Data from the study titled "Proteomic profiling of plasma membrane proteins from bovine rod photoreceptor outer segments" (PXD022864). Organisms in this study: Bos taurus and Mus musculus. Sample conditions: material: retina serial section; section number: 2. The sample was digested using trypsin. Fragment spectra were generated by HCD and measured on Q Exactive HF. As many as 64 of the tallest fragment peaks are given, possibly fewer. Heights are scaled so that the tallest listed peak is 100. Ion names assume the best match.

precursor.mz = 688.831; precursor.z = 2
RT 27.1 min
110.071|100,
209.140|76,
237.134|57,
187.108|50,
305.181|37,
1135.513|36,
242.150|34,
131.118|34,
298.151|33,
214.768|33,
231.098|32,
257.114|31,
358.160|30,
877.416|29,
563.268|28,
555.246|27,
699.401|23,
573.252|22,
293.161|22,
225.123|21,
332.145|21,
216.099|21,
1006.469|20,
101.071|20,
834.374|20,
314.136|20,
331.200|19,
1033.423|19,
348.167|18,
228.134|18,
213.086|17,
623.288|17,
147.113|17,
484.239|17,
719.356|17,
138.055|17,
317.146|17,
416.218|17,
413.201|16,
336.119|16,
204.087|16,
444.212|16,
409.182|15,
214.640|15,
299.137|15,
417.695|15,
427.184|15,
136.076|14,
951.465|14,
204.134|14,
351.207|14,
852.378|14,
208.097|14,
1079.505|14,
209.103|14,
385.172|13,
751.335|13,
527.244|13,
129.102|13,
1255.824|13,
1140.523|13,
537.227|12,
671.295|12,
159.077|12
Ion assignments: imm Q at 101.07 | y1-H2O at 129.10 | y1 at 147.11 | y2-NH3 at 187.11 | y2 at 204.13 | int(GTG) at 216.10 | b2-NH3 at 225.12 | b2 at 242.15 | y3 at 305.18 | int(VEE) at 358.16 | y4-H2O at 416.22 | y5 at 563.27 | y12-H2O^2 at 623.29 | y7 at 719.36 | y9 at 877.42 | y10 at 1006.47 | y11 at 1135.51
What it could be:
  IQEEGTGVEETGK 99%
Elemental formula: C56H93N15O25
Calculated mass: 1375.6467 Da
Matched intensity: 29%
Bond coverage: 8 of 12
Source protein: Alpha-2-macroglobulin-P (A2m, Q6GQT1)
Taxon: Mus musculus
Neutral mass: 1375.647 Da